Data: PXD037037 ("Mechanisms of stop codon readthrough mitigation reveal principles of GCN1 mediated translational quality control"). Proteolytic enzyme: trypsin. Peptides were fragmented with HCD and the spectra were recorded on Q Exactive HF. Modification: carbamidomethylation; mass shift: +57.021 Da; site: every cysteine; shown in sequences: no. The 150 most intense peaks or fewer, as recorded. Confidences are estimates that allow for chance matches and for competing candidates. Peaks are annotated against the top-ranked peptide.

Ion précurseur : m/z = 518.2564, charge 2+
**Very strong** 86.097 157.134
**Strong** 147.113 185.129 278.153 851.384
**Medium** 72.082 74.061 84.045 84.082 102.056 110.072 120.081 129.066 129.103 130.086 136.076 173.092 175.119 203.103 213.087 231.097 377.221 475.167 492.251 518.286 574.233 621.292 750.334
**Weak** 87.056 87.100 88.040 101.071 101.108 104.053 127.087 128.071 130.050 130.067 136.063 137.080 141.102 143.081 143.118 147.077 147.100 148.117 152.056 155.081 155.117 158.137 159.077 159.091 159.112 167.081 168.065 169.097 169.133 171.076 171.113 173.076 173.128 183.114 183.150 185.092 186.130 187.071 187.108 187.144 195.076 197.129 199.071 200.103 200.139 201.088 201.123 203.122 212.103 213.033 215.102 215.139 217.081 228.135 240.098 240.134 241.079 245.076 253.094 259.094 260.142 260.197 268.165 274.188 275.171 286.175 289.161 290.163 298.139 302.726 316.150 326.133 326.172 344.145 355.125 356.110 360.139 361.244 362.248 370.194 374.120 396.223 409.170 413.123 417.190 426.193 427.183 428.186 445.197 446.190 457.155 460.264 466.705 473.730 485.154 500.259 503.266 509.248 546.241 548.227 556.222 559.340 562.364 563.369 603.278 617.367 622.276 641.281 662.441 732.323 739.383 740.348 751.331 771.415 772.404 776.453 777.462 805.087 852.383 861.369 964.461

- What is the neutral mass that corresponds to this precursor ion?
  Neutral mass: 1034.498 Da; formula: (m/z − 1.00728) × 2.

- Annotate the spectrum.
  imm. V (72.082) | imm. T (74.061) | imm. E-H2O (84.045) | imm. K-NH3 (84.082) | imm. L/I (86.097) | imm. L/I M+1 (87.100) | imm. D (88.040) | imm. K (101.108) | imm. E (102.056) | imm. M (104.053) | y1-H2O+ (129.103) | y1-NH3+ (130.086) | y1+ (147.113) | y1+ M+1 (148.117) | a2+ (157.134) | a2+ M+1 (158.137) | b2+ (185.129) | b2+ M+1 (186.130) | internal DV-CO (187.108) | internal LT-CO (187.144) | internal LT-H2O (197.129) | internal TE-CO (203.103) | internal TE-H2O (213.087) | internal DV (215.102) | internal LT (215.139) | internal ED-CO (217.081) | internal TE (231.097) | internal ED (245.076) | internal EE (259.094) | y2-H2O+ (260.142) | b3-H2O+ (268.165) | y2+ (278.153) | b3+ (286.175) | internal EDV-H2O (326.133) | internal EDV (344.145) | internal EED-H2O (356.110) | internal TEE (360.139) | internal EED (374.120) | y3+ (377.221) | y7-H2O++ (417.190) | y7++ (426.193) | y8-H2O++ (473.730) | internal TEED (475.167) | y4+ (492.251) | precursor-H2O++ (509.248) | y5-H2O+ (603.278) | y5+ (621.292) | b6-H2O+ (641.281) | y6-H2O+ (732.323) | b7-H2O+ (740.348) | y6+ (750.334) | y6+ M+1 (751.331) | y7+ (851.384) | y7+ M+1 (852.383) | y8+ (964.461)

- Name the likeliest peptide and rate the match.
  #1 ALTEEDVMK, 99%

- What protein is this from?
  Small ribosomal subunit protein uS2 (rps-0, P46769, Caenorhabditis elegans), residues 9 to 17.

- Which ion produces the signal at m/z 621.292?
  Identity of m/z 621.292: y5+ - the last 5 residues (EDVMK), charge 1+.

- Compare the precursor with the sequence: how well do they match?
  Calculated m/z 518.2550 implies an error of +2.7 ppm.

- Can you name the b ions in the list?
  b2 and b3.